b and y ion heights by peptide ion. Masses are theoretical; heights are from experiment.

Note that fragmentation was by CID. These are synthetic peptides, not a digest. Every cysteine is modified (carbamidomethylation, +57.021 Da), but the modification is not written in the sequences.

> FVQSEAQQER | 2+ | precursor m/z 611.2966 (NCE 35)
{175.119, 2.2} y(1)
{247.144, 14.9} b(2)
{304.162, 16.5} y(2)
{316.162, 0.3} y(5)²⁺
{375.203, 31.6} b(3)
{424.199, 0.2} y(7)²⁺
{432.220, 34.0} y(3)
{462.235, 8.3} b(4)
{488.228, 96.4} y(8)²⁺
{537.762, 5.1} y(9)²⁺
{560.279, 38.3} y(4)
{591.277, 34.0} b(5)
{631.316, 100.0} y(5)
{662.314, 16.7} b(6)
{760.358, 24.4} y(6)
{790.373, 16.9} b(7)
{847.390, 94.0} y(7)
{918.432, 13.2} b(8)
{975.449, 47.2} y(8)
{1047.474, 13.2} b(9)
{1074.517, 0.8} y(9)

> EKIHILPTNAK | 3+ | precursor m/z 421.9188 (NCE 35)
{147.113, 0.2} y(1)
{186.118, 0.1} b(3)²⁺
{218.150, 0.1} y(2)
{258.145, 0.1} b(2)
{265.650, 2.8} y(5)²⁺
{311.190, 0.5} b(5)²⁺
{322.192, 2.1} y(6)²⁺
{332.193, 0.1} y(3)
{367.732, 2.2} b(6)²⁺
{416.258, 100.0} b(7)²⁺
{433.241, 0.5} y(4)
{447.264, 0.3} y(8)²⁺
{466.782, 0.1} b(8)²⁺
{503.806, 2.0} y(9)²⁺
{508.288, 0.8} b(4)
{523.803, 0.2} b(9)²⁺
{530.293, 21.8} y(5)
{567.853, 0.3} y(10)²⁺
{621.372, 0.6} b(5)
{643.377, 2.6} y(6)
{734.456, 0.3} b(6)
{756.461, 0.4} y(7)

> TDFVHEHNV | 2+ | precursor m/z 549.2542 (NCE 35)
{217.082, 10.8} b(2)
{232.129, 11.1} y(2)
{318.148, 8.8} y(5)²⁺
{364.150, 36.2} b(3)
{365.164, 4.1} b(6)²⁺
{367.683, 2.2} y(6)²⁺
{369.188, 14.3} y(3)
{433.693, 8.2} b(7)²⁺
{441.217, 88.9} y(7)²⁺
{463.219, 10.5} b(4)
{490.715, 100.0} b(8)²⁺
{498.231, 27.4} y(4)
{498.730, 27.4} y(8)²⁺
{600.278, 22.3} b(5)
{635.290, 64.0} y(5)
{729.320, 9.7} b(6)
{734.358, 21.8} y(6)
{866.379, 30.3} b(7)
{881.426, 17.3} y(7)
{980.422, 1.1} b(8)
{996.453, 0.9} y(8)